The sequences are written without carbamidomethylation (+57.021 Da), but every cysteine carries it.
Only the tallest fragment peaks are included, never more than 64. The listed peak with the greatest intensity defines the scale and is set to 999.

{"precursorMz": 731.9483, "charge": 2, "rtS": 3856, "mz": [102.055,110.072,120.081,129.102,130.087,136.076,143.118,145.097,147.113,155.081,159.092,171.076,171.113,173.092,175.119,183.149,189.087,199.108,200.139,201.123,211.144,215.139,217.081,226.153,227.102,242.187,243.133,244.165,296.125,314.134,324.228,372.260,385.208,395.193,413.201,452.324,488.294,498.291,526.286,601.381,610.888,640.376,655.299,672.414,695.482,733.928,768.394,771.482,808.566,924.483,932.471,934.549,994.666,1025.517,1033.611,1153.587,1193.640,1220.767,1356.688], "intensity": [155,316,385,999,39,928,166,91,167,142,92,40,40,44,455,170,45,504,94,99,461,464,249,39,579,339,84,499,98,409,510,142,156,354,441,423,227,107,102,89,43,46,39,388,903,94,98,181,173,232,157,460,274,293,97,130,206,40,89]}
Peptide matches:
* LEPESVIPILKPK, 0.99
Modifications: none
Chemical formula: C69H119N15O19
Precursor error: +0.9 ppm
Cleavages seen: 7 of 12
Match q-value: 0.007
Precursor neutral mass: 1461.882 Da
Stretches of unproven order: L1-E2, P3-E4, S5-V6, P8-L10
Fragment annotation: {"immonium E": 102.06, "y1-H2O": 129.10, "y1-NH3": 130.09, "y1": 147.11, "a2": 215.14, "y2-H2O": 226.15, "b2": 243.13, "y2": 244.17, "y3": 372.26, "y11²⁺": 610.89, "y6": 695.48, "y7": 808.57, "y9": 994.67, "y11": 1220.77}

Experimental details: The origin of the sample is Arabidopsis thaliana. Experimental condition: strain: Col-0; material: roots; treatment: naphthyl acetic acid; dose: 5 µM; time: 3 days after treatment (17 days growth); medium: 0.3x Murashige and Skoog, 1% sucrose, liquid; extract: anti-GFP co-immunoprecipitation of crosslinked microsomes. Digestion protease: trypsin. The measurements were made on Q Exactive.